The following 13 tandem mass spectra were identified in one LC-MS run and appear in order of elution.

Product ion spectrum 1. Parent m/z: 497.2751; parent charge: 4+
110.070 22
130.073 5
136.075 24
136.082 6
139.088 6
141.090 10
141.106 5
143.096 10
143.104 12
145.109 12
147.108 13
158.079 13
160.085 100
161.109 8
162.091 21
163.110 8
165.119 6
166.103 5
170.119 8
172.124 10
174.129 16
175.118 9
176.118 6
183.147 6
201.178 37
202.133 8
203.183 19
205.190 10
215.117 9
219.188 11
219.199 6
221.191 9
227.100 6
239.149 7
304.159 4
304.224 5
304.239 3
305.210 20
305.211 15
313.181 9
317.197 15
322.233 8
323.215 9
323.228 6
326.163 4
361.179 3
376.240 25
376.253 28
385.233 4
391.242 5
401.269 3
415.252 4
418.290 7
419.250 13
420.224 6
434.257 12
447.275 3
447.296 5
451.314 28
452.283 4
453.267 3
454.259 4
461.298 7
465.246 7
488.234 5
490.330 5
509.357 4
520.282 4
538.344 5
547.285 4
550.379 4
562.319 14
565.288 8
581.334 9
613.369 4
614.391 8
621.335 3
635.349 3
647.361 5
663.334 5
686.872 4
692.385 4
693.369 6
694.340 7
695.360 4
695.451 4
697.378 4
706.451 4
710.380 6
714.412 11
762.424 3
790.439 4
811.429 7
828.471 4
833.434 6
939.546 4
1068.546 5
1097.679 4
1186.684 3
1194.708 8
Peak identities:
- imm. Y, 136.075
- intact tag, 305.211
- b1, 376.253
- y1, 451.314
- b3, 562.319
- y2, 614.391
- b10++, 686.872
- y5, 939.546
- y7, 1194.708
Match: [iTRAQ8plex]-AADTEVRPLDYK[iTRAQ8plex], 90%
Calculated mass: 1985.1043 Da
Taxon: Mus musculus
Precursor neutral mass: 1985.071 Da

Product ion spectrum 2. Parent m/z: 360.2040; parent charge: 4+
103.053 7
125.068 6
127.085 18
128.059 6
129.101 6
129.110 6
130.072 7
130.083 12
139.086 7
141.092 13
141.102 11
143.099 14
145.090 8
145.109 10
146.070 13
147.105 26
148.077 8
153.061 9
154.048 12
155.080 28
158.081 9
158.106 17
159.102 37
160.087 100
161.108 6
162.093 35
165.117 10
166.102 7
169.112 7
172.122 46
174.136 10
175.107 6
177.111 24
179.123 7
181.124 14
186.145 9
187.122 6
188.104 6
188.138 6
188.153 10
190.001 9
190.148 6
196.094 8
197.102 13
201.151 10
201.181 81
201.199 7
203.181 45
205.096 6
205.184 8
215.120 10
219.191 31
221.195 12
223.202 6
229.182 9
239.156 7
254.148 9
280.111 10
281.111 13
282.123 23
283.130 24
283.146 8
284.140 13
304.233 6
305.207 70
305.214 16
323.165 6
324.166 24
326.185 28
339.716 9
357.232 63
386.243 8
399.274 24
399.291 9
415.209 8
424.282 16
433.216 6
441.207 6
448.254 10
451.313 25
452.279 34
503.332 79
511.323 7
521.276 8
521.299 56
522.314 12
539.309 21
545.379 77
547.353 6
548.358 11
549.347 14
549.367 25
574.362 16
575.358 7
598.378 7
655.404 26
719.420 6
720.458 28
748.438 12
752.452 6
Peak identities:
- a1, 424.282
- y1, 451.313
- b1, 452.279
- a2, 511.323
- b2-H2O, 521.299
- b2, 539.309
- y2, 598.378
- y3, 655.404
- y4, 752.452
Match: [iTRAQ8plex]-FSM[Oxidation]PGFK[iTRAQ8plex], 90%
Calculated mass: 1436.7947 Da
Taxon: Mus musculus
Precursor neutral mass: 1436.787 Da

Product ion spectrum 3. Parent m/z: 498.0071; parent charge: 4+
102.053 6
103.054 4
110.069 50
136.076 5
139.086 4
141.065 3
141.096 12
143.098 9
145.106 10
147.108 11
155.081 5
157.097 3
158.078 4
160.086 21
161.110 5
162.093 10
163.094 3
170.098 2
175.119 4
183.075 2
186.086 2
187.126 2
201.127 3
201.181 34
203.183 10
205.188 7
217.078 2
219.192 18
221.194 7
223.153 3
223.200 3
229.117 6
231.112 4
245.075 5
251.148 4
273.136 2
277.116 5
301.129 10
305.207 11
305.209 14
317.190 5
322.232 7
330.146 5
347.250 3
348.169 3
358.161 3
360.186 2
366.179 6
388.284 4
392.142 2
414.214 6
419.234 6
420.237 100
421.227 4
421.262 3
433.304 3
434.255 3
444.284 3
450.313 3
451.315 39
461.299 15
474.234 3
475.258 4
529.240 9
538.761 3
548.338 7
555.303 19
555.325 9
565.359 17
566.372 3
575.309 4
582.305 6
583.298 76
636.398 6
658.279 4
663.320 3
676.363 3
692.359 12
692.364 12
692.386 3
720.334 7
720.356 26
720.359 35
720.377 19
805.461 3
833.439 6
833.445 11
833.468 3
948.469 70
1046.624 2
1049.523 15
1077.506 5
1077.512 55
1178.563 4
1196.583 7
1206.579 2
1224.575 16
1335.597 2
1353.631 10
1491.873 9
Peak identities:
- imm. E, 102.053
- imm. H, 110.069
- imm. Y, 136.076
- int. AN, 186.086
- int. HL-CO, 223.153
- int. LD, 229.117
- int. DE, 245.075
- int. HL, 251.148
- int. YH-CO, 273.136
- int. EF, 277.116
- int. YH, 301.129
- intact tag, 305.209
- int. LDE, 358.161
- int. HLD, 366.179
- int. DEF, 392.142
- int. YHL, 414.214
- b1, 420.237
- y1-H2O, 433.304
- y1, 451.315
- int. YHLD, 529.240
- y2-NH3, 548.338
- a2, 555.303
- y2, 565.359
- b2, 583.298
- y3, 636.398
- a3, 692.364
- b3, 720.359
- b4, 833.445
- b5, 948.469
- a6, 1049.523
- b6, 1077.512
- a7, 1196.583
- b7-H2O, 1206.579
- b7, 1224.575
- b8-H2O, 1335.597
- b8, 1353.631
Match: [iTRAQ8plex]-DYHLDEFEANK[iTRAQ8plex], 99%
Calculated mass: 1988.0101 Da
Taxon: Mus musculus
Precursor neutral mass: 1987.999 Da

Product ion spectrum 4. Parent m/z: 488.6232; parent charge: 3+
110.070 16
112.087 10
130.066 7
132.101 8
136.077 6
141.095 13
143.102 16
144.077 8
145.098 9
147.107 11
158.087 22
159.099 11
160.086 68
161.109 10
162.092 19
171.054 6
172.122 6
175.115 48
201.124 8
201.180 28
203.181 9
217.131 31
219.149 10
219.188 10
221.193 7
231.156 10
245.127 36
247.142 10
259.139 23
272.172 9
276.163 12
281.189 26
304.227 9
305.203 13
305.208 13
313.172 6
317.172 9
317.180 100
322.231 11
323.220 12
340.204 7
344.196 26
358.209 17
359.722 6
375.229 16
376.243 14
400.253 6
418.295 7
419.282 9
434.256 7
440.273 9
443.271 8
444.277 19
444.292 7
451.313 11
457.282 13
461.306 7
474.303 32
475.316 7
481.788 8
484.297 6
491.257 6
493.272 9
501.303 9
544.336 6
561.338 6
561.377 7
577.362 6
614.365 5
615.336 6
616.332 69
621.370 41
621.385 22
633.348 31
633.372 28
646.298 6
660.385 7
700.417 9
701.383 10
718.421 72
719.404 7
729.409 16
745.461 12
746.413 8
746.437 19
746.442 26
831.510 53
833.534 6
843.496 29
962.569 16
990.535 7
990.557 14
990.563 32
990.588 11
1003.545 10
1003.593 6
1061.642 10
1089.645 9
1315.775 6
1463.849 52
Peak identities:
- imm. R-NH3, 112.087
- y1, 175.115
- int. VT, 201.124
- int. PF-CO, 217.131
- int. FV-CO, 219.149
- b1++, 231.156
- int. PF, 245.127
- int. FV, 247.142
- y2-NH3, 259.139
- y2, 276.163
- b3++, 317.180
- int. PFV, 344.196
- y3-NH3, 358.209
- y6++, 359.722
- y3, 375.229
- y4-NH3, 457.282
- b1, 461.306
- y4, 474.303
- y9-H2O++, 493.272
- b2-NH3, 501.303
- b3-H2O, 615.336
- b3-NH3, 616.332
- y5, 621.370
- b3, 633.372
- y6-H2O, 700.417
- y6-NH3, 701.383
- y6, 718.421
- b4-NH3, 729.409
- b4, 746.442
- y7, 831.510
- b5, 843.496
- a6, 962.569
- b6, 990.563
- y9, 1003.545
- a7, 1061.642
- b7, 1089.645
- p, 1463.849
Match: [iTRAQ8plex]-RGDLPFVVTR, 99%
Calculated mass: 1462.8563 Da
Taxon: Mus musculus
Precursor neutral mass: 1462.848 Da

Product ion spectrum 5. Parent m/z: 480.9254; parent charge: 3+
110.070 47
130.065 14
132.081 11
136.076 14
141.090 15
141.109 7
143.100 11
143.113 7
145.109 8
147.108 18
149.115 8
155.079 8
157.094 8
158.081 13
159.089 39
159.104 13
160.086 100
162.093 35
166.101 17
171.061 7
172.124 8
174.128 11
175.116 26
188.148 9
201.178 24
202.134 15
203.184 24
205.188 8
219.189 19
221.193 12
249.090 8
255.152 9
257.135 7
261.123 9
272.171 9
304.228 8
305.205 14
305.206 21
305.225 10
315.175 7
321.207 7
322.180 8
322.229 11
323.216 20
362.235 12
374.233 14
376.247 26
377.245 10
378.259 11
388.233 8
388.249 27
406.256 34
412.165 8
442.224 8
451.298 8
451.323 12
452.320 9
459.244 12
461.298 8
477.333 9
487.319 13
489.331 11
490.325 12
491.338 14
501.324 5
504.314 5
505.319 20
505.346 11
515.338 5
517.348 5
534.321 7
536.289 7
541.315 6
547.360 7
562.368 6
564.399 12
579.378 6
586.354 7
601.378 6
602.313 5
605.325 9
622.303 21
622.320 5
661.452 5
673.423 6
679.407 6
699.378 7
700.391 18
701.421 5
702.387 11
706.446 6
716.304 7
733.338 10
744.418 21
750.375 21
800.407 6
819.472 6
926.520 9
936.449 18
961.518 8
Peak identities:
- imm. H, 110.070
- imm. Y, 136.076
- imm. W, 159.089
- y1, 175.116
- y2, 322.180
- a1, 378.259
- b1, 406.256
- y3-NH3, 442.224
- y3, 459.244
- a2, 477.333
- b2-H2O, 487.319
- b2, 505.319
- y4, 622.303
- y5-NH3, 733.338
- y5, 750.375
- b4, 819.472
- y6, 936.449
Match: [iTRAQ8plex]-TVWQYHFR, 99%
Calculated mass: 1439.7617 Da
Taxon: Mus musculus
Precursor neutral mass: 1439.754 Da

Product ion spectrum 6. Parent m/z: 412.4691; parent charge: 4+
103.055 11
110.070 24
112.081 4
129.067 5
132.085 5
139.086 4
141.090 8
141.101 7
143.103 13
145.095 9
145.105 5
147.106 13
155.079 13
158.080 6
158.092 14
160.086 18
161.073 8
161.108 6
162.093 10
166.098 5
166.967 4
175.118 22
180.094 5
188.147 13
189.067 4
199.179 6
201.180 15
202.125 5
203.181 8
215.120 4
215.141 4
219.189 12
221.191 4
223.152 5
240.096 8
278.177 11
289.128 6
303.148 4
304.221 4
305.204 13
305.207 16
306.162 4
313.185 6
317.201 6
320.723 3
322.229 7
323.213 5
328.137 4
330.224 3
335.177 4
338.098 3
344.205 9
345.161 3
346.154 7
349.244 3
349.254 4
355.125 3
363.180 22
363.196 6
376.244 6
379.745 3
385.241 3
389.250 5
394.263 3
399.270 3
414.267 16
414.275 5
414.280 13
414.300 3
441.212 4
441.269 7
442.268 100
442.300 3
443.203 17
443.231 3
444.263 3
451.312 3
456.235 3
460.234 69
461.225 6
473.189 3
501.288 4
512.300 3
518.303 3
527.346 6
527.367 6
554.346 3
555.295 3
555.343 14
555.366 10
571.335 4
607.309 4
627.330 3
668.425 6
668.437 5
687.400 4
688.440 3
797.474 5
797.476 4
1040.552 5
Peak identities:
- imm. H, 110.070
- y1-NH3, 158.092
- y1, 175.118
- b2++, 278.177
- y2-NH3, 289.128
- y2, 306.162
- y3-NH3, 346.154
- y3, 363.180
- a1, 414.275
- b1, 442.268
- y4-NH3, 443.203
- y4, 460.234
- a2, 527.367
- b2, 555.366
- y5, 607.309
- b3, 668.437
- b4, 797.476
- b6, 1040.552
Match: [iTRAQ8plex]-HLIEQDFPGMR, 99%
Calculated mass: 1645.8553 Da
Taxon: Mus musculus
Precursor neutral mass: 1645.847 Da

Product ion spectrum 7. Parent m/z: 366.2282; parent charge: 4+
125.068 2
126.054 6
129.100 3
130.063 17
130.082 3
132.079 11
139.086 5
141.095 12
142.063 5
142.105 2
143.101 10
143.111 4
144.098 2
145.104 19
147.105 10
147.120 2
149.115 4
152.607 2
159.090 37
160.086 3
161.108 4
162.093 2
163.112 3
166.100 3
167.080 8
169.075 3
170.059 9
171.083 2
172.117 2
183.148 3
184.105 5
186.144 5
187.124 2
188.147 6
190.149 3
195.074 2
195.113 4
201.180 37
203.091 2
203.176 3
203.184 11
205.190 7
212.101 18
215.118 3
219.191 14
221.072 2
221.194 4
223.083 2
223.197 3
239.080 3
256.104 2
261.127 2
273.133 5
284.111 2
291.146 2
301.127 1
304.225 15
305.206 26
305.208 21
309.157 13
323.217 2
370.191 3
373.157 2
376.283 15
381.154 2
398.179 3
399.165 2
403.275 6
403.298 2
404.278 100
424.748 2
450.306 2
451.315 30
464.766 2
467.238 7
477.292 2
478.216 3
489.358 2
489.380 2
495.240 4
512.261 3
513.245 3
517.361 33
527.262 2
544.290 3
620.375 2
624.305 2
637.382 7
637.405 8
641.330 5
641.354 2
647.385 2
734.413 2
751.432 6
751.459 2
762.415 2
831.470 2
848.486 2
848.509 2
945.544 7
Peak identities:
- imm. W, 159.090
- intact tag, 305.208
- a1, 376.283
- int. PNW, 398.179
- b1, 404.278
- y4++, 424.748
- y1, 451.315
- y5-NH3++, 464.766
- b2, 517.361
- y3-NH3, 734.413
- y3, 751.432
- y4-NH3, 831.470
- y4, 848.486
- y5, 945.544
Match: [iTRAQ8plex]-VLPPNWK[iTRAQ8plex], 99%
Calculated mass: 1460.8965 Da
Precursor neutral mass: 1460.884 Da

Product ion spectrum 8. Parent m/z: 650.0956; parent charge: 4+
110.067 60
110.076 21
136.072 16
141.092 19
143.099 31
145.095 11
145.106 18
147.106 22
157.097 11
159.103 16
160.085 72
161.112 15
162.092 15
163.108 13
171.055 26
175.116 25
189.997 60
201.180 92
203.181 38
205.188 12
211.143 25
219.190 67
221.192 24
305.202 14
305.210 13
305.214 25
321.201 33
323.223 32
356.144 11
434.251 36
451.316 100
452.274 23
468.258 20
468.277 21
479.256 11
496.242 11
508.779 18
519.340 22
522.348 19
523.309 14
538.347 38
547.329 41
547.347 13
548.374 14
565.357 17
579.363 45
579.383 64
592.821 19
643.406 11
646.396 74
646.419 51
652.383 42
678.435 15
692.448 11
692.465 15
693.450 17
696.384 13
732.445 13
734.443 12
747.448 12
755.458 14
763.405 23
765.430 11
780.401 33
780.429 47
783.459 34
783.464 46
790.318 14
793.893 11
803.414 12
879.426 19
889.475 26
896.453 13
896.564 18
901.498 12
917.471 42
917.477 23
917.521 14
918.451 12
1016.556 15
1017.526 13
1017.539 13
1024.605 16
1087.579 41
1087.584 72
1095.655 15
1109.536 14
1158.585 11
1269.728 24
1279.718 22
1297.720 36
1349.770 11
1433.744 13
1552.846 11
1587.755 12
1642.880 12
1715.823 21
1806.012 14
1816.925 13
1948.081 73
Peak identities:
- intact tag, 305.214
- y1, 451.316
- b1, 452.274
- b6++, 508.779
- b2, 523.309
- y2, 538.347
- b8++, 592.821
- y3, 652.383
- b4-NH3, 763.405
- b4, 780.429
- y5-NH3, 879.426
- y5, 896.453
- b5, 917.477
- b6, 1016.556
- b7, 1087.584
- a9, 1269.728
- b9-H2O, 1279.718
- b9, 1297.720
- b12-H2O, 1552.846
- b14, 1816.925
Match: [iTRAQ8plex]-FAQEHVAPLVSSMDENSK[iTRAQ8plex], 90%
Calculated mass: 2596.3417 Da
Taxon: Mus musculus
Precursor neutral mass: 2596.353 Da

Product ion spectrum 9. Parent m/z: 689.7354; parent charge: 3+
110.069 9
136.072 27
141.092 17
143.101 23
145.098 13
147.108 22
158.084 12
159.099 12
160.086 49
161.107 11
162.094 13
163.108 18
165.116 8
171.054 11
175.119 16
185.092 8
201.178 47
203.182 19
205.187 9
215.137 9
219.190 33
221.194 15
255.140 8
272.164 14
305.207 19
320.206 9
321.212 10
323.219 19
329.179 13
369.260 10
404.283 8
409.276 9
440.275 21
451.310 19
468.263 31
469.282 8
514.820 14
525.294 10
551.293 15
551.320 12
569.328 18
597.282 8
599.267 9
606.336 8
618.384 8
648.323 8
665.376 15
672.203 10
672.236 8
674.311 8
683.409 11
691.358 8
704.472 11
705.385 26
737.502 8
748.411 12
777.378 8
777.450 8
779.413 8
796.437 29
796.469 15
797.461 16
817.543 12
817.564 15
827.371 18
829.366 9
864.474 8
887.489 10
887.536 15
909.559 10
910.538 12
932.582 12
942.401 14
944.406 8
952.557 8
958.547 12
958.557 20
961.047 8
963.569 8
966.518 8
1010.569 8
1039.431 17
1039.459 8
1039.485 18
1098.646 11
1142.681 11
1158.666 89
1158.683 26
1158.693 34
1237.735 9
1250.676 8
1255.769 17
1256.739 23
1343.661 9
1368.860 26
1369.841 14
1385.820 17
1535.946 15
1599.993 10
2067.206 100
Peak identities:
- y1, 175.119
- y2-NH3, 255.140
- y4++, 409.276
- a1, 440.275
- b2-H2O, 551.320
- b2, 569.328
- y3, 704.472
- b4-NH3, 779.413
- b4, 796.437
- y4, 817.564
- y5, 932.582
- y7, 1158.683
- b8, 1250.676
- y9, 1385.820
- p, 2067.206
Match: [iTRAQ8plex]-YTINIPEDLK[iTRAQ8plex]PR, 90%
Calculated mass: 2066.1985 Da
Taxon: Mus musculus
Precursor neutral mass: 2066.184 Da

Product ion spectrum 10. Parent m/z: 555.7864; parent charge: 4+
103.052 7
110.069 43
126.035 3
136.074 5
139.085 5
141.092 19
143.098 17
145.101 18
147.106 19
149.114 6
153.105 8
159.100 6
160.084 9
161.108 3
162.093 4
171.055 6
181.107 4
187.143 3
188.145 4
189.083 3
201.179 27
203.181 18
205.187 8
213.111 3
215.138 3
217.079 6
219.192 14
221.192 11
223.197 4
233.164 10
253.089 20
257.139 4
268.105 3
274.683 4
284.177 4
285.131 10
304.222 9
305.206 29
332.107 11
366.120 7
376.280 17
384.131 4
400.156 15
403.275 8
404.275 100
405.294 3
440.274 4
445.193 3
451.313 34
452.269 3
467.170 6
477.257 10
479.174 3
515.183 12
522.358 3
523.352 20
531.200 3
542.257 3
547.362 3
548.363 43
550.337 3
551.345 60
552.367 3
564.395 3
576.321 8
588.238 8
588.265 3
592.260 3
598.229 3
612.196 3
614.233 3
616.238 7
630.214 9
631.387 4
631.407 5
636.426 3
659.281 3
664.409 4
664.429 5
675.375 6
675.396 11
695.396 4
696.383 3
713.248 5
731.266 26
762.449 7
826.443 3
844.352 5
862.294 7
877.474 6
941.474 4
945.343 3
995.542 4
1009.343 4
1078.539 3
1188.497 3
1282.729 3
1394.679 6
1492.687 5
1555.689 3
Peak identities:
- imm. H, 110.069
- y2++, 274.683
- int. TDD, 332.107
- a1, 376.280
- int. HDM, 384.131
- int. DFH, 400.156
- b1, 404.275
- y1, 451.313
- int. TDDF, 479.174
- int. DDFH, 515.183
- a2, 523.352
- int. FHDM, 531.200
- y2, 548.363
- b2, 551.345
- y3-CH4SO, 631.407
- a3, 636.426
- b3, 664.429
- y3, 695.396
- y4, 826.443
- y5-CH4SO, 877.474
- y5, 941.474
- b6, 995.542
- y6, 1078.539
- b9, 1394.679
- y10-CH4SO, 1492.687
Match: [iTRAQ8plex]-VFITDDFHDMM[Oxidation]PK[iTRAQ8plex], 90%; else [iTRAQ8plex]-VFITDDFHDM[Oxidation]MPK[iTRAQ8plex], 10%
The doubt is over which residue is modified.
Calculated mass: 2219.1216 Da
Taxon: Mus musculus
Precursor neutral mass: 2219.116 Da

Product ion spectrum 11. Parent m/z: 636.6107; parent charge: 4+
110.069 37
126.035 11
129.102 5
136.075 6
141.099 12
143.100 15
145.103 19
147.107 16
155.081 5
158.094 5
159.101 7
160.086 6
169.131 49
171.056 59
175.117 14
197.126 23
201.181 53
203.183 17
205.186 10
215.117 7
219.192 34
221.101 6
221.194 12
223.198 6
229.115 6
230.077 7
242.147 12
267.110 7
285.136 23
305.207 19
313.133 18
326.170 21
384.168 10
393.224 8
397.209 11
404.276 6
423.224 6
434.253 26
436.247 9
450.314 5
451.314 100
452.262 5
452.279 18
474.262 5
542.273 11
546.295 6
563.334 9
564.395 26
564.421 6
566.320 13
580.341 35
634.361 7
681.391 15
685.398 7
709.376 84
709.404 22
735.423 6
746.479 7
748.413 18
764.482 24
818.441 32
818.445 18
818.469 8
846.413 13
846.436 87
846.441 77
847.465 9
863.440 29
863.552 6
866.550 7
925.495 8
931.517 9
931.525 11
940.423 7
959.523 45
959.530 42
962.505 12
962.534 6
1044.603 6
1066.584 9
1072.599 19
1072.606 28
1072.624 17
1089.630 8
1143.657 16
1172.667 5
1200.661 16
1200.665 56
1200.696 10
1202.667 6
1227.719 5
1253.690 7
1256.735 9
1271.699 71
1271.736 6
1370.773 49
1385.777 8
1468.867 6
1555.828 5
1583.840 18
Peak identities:
- imm. Y, 136.075
- y1-NH3, 158.094
- y1, 175.117
- y3, 393.224
- y8-NH3++, 423.224
- y5-NH3, 546.295
- y5, 563.334
- y6, 634.361
- b8++, 735.423
- y7, 748.413
- b2, 866.550
- b5, 1143.657
- b6, 1256.735
- b7, 1370.773
Match: [iTRAQ8plex]-K[iTRAQ8plex]EYGGLNVLVNNAGIAFR, 90%
Calculated mass: 2542.4481 Da
Taxon: Mus musculus
Precursor neutral mass: 2542.414 Da

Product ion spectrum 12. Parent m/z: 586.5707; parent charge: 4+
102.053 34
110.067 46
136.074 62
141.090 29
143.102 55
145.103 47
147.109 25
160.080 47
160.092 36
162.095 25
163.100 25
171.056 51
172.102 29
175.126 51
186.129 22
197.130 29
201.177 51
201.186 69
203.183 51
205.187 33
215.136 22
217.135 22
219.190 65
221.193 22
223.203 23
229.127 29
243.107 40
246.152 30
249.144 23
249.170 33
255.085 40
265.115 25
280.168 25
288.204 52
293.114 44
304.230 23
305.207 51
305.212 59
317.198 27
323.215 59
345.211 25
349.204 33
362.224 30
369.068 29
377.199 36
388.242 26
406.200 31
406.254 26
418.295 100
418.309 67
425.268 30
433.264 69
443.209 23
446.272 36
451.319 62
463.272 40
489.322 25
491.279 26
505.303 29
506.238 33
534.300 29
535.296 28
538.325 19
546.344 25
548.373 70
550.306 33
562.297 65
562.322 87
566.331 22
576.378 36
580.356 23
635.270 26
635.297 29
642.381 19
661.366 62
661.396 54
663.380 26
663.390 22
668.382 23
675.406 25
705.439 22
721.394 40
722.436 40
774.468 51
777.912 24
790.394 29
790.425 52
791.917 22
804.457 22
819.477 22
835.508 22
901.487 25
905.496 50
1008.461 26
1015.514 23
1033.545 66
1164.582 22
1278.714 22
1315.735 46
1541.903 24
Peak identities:
- imm. Y, 136.074
- y2, 288.204
- intact tag, 305.212
- y3, 425.268
- b1, 433.264
- b2, 562.322
- y5, 675.406
- b4, 774.468
- y6, 804.457
- y7, 905.496
- y8, 1033.545
- y9, 1164.582
Match: [iTRAQ8plex]-QEVIYELMQTELHHIR, 90%
Calculated mass: 2342.2360 Da
Taxon: Mus musculus
Precursor neutral mass: 2342.254 Da

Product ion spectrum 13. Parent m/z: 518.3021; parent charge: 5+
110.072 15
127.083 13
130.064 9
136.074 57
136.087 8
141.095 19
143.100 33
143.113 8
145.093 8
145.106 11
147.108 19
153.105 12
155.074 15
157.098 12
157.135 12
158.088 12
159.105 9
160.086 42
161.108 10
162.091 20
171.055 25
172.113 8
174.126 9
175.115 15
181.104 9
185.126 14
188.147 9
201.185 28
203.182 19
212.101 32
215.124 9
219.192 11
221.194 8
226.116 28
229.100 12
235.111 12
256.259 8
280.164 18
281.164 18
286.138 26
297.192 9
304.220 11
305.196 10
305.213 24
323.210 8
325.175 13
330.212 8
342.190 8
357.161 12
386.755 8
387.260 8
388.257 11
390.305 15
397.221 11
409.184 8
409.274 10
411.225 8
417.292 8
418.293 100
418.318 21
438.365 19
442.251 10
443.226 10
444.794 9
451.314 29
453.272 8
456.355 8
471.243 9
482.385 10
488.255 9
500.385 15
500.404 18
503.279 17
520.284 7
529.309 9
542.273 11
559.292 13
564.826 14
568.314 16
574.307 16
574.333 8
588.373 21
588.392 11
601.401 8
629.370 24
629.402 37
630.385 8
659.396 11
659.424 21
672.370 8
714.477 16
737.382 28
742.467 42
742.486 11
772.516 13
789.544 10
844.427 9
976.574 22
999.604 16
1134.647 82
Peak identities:
- imm. H, 110.072
- imm. Y, 136.074
- int. AGP, 226.116
- int. IGD, 286.138
- intact tag, 305.213
- y3++, 330.212
- y4++, 386.755
- a1, 390.305
- b1, 418.293
- y1, 451.314
- y7++, 529.309
- y8++, 564.826
- y2, 588.373
- a3, 601.401
- b3, 629.402
- y3, 659.424
- int. PNIYAI, 672.370
- a4, 714.477
- b4, 742.467
- b6, 976.574
Match: [iTRAQ8plex]-IPNIYAIGDVVAGPMLAHK[iTRAQ8plex], 99%
Calculated mass: 2586.4817 Da
Taxon: Mus musculus
Precursor neutral mass: 2586.474 Da

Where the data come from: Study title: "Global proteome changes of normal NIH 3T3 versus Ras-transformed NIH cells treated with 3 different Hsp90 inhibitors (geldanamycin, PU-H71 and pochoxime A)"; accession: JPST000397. Origin (species): Mus musculus. Recorded for this sample: material: cultured fibroblast cells; time: 24 h treatment; medium: DMEM with 10% fetal bovine serum; mixed in run: normal NIH-3T3 and Ras-transformed NIH-3T3 cells treated with vehicle (DMSO), geldanamycin, PU-H71 or pochoxime A. Digested with trypsin. Acquisition was done on TripleTOF 5600.